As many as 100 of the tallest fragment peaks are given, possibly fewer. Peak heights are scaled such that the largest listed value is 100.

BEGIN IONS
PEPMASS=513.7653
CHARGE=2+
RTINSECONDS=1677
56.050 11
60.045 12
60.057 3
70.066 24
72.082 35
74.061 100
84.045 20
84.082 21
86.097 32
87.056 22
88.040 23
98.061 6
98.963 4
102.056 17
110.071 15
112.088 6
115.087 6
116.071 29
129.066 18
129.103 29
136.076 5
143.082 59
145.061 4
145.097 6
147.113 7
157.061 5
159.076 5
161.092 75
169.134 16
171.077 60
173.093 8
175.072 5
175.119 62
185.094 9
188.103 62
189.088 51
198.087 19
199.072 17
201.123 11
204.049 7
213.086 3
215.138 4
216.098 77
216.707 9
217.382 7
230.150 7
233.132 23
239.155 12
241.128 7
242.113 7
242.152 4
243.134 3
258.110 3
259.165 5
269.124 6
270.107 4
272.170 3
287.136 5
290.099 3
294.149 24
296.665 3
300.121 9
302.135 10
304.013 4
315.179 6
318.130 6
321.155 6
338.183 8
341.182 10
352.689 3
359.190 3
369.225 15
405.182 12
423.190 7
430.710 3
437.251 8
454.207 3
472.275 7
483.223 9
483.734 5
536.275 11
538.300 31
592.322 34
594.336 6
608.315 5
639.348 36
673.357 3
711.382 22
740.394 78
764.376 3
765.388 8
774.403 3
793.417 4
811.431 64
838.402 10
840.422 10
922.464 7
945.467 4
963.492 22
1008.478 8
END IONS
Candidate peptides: {"NTATTTVYR": 0.99}
PTMs: none
Elemental formula: C43H71N13O16
Calculated mass: 1025.5142 Da
Explained intensity: 40%
Backbone bonds with an ion: 7 of 8
Source protein: Threonine--tRNA ligase 2, cytoplasmic (TARS3, A2RTX5)
Location: 324-332
Measured neutral mass: 1025.516 Da
Order taken from the database: N1-T2
Peak assignments: 74.061 is imm T, 740.394 is y6, 216.098 is b2, 811.431 is y7, 175.119 is y1, 188.103 is a2, 639.348 is y5, 72.082 is imm V, 538.300 is y4, 87.056 is a1, 198.087 is b2-H2O, 199.072 is b2-NH3, 437.251 is y3, 338.183 is y2, 269.124 is b3-H2O, 321.155 is y2-NH3, 112.088 is imm R-NH3, 136.076 is imm Y, 287.136 is b3, 793.417 is y7-H2O, 270.107 is b3-NH3

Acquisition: Organism: Homo sapiens. Sample conditions: extract: MHC class I immunoprecipitated peptides. These are peptides measured without any protease digest. Run on orbitrap.